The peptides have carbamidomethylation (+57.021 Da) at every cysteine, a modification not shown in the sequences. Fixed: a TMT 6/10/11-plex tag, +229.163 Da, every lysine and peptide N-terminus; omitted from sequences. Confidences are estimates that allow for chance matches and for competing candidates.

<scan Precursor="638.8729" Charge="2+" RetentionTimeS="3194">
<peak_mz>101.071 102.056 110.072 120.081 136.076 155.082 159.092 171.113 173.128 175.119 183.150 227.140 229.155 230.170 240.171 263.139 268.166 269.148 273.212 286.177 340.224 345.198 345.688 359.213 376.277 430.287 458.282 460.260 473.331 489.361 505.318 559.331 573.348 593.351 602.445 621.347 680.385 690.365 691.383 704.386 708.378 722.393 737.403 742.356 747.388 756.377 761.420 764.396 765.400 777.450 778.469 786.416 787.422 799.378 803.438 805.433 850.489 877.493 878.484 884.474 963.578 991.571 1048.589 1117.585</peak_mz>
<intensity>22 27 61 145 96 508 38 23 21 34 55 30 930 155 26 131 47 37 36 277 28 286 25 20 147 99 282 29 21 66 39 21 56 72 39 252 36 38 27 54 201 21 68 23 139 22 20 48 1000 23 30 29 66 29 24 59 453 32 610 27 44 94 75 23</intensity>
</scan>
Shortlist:
- DLYSGLIGPL [firm]
Modified residues: only the fixed ones; Molecular formula: C57[13C]4H98N11[15N]O17; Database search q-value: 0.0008; Species: Homo sapiens
Marked peaks: immonium Y (136.076), int. GP (155.082), int. GL (171.113), y(2)+ (229.155), intact tag (230.170), y(3)-H2O+ (268.166), y(3)+ (286.177), b(1)+ (345.198), a(2)+ (430.287), b(2)+ (458.282), a(3)+ (593.351), b(3)+ (621.347), a(4)+ (680.385), b(4)-H2O+ (690.365), b(4)+ (708.378), a(5)+ (737.403), b(5)-H2O+ (747.388), b(5)+ (765.400), a(6)+ (850.489), b(6)+ (878.484), a(7)+ (963.578), b(7)+ (991.571), b(8)+ (1048.589)

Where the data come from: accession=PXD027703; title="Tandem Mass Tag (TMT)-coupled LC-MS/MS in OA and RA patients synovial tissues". The biological material was derived from Homo sapiens. Quantitative proteomics comparing synovial tissue from rheumatoid arthritis and osteoarthritis patients undergoing joint replacement. Patient samples were pooled into three groups per disease, TMT-labelled, combined into one multiplex and fractionated by high pH reversed phase; each run is one fraction of the mixed sample. Enzymatic digestion was performed using trypsin. Instrument: Q Exactive, HCD.